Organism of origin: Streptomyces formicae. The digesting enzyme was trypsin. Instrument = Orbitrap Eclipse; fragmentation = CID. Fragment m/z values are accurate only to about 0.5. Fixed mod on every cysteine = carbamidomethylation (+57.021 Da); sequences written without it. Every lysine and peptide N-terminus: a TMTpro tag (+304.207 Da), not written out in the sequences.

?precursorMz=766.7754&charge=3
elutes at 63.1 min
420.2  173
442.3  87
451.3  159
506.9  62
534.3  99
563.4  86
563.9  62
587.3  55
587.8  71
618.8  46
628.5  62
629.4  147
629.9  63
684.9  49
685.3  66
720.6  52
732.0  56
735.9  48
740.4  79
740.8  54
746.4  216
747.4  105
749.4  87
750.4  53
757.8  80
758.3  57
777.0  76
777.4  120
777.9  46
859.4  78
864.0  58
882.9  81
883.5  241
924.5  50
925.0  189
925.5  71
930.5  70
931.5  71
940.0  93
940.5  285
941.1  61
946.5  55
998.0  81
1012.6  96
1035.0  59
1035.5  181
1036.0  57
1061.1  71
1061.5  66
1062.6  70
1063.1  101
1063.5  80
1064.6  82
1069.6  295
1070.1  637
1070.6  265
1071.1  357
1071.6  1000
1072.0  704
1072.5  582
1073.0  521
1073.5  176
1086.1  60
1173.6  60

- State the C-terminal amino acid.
  It is lysine (K).

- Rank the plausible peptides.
  DNPDLANEIEKK (0.99)

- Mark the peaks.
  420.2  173 b1
442.3  87 y2^2
451.3  159 y1
506.9  62 y3^2
534.3  99 b2
563.4  86 y4^2
563.9  62 ?
587.3  55 b8^2
587.8  71 ?
618.8  46 ?
628.5  62 ?
629.4  147 ?
629.9  63 ?
684.9  49 y6^2
685.3  66 ?
720.6  52 y7^2
732.0  56 ?
735.9  48 ?
740.4  79 ?
740.8  54 ?
746.4  216 b4
747.4  105 b4 M+1
749.4  87 ?
750.4  53 ?
757.8  80 ?
758.3  57 ?
777.0  76 ?
777.4  120 y8^2
777.9  46 ?
859.4  78 b5
864.0  58 ?
882.9  81 y10^2
883.5  241 ?
924.5  50 ?
925.0  189 b11^2
925.5  71 ?
930.5  70 b6
931.5  71 ?
940.0  93 ?
940.5  285 y11^2
941.1  61 ?
946.5  55 ?
998.0  81 ?
1012.6  96 y3
1035.0  59 ?
1035.5  181 ?
1036.0  57 ?
1061.1  71 ?
1061.5  66 ?
1062.6  70 ?
1063.1  101 ?
1063.5  80 ?
1064.6  82 ?
1069.6  295 ?
1070.1  637 ?
1070.6  265 ?
1071.1  357 ?
1071.6  1000 ?
1072.0  704 ?
1072.5  582 ?
1073.0  521 ?
1073.5  176 ?
1086.1  60 ?
1173.6  60 b8

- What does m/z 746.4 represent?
  m/z 746.4 represents b4, namely the first 4 residues (DNPD), charge 1+.

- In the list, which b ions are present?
  b1, b2, b4, b5, b6, b8 and b11.